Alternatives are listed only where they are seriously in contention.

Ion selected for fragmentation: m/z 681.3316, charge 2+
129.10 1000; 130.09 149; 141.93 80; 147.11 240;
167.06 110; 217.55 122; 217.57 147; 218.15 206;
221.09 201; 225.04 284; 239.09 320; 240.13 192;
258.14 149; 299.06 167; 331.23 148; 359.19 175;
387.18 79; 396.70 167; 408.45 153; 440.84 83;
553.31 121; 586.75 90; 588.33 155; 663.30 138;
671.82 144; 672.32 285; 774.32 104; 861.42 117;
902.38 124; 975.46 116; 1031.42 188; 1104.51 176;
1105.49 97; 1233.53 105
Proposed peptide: KEENGTDQELAK (prob. 99%)
Mods: none; Calculated mass: 1360.6470 Da; Precursor mass error: +1.2 ppm; Explained intensity: 60%; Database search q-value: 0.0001; Species: Mus musculus; Observed mass: 1360.649 Da; Residues the ladder does not order: G5-D7
Assigned peaks:
129.10  y1-H2O
130.09  y1-NH3
147.11  y1
218.15  y2
240.13  b2-H2O
258.14  b2
331.23  y3
359.19  a3
387.18  b3
588.33  y5
672.32  p-H2O++
774.32  b7
861.42  y8
902.38  b8
975.46  y9
1031.42  b9
1104.51  y10
1233.53  y11

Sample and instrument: Organism(s): Mus musculus. Experimental condition: strain: NRAS-mutated mouse melanoma cells; material: cultured melanoma cells; medium: HAM F-12 with 10% fetal bovine serum; extract: anti-ARAF immunoprecipitation, on-bead tryptic digest. Proteins were cut into peptides with trypsin. The peptide ions were fragmented by HCD; the mass spectrometer was Q Exactive HF-X.